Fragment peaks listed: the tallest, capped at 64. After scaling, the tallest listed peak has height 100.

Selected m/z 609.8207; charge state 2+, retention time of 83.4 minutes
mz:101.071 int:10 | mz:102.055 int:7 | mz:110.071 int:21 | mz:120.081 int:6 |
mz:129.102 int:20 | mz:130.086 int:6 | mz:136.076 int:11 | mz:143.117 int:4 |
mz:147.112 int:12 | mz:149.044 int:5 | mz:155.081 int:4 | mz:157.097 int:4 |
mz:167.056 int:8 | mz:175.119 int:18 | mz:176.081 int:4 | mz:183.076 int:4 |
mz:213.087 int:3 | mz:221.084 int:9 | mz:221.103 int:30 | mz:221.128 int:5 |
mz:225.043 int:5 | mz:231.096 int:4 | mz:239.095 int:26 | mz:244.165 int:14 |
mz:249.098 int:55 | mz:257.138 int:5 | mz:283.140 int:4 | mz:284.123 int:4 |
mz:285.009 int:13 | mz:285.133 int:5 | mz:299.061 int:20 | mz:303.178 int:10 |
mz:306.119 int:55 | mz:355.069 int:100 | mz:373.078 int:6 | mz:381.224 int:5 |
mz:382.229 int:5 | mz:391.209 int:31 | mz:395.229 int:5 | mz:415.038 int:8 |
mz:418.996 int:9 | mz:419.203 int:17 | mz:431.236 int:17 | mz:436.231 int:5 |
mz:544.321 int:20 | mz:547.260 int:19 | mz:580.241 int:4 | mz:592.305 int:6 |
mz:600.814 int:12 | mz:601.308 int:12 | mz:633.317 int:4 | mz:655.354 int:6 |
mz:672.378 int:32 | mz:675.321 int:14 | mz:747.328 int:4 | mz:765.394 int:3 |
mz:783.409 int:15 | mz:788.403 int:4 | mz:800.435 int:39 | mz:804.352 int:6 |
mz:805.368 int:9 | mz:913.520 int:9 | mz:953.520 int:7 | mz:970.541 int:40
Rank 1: [-17.0265]-QHGLQQLQQR (confidence 99%)
Modified residues: cyclisation to pyroglutamate on the N-terminus
Error: +0.3 ppm
Matched intensity: 56%
Backbone bonds with an ion: 8 of 9
Protein: Zinc finger MYND domain-containing protein 12 (ZMYND12, Q9H0C1)
Location: 74-83
Precursor neutral mass: 1217.627 Da
Order taken from the database: Q1-H2
Peak labels: 101.071 -> Q immonium, 110.071 -> H immonium, 175.119 -> y1, 221.103 -> a2, 249.098 -> b2, 303.178 -> y2, 306.119 -> b3, 391.209 -> a4, 419.203 -> b4, 431.236 -> y3, 436.231 -> internal HGLQ, 544.321 -> y4, 547.260 -> b5, 600.814 -> prec-H2O++, 601.308 -> prec-NH3++, 655.354 -> y5-NH3, 672.378 -> y5, 675.321 -> b6, 783.409 -> y6-NH3, 788.403 -> b7, 800.435 -> y6, 913.520 -> y7, 953.520 -> y8-NH3, 970.541 -> y8

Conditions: The sample was taken from Homo sapiens. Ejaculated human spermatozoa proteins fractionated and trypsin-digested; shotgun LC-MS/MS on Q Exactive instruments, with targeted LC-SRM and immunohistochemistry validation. Sample details: material: ejaculated spermatozoa. Protein digestion was performed with trypsin. Fragmented using HCD.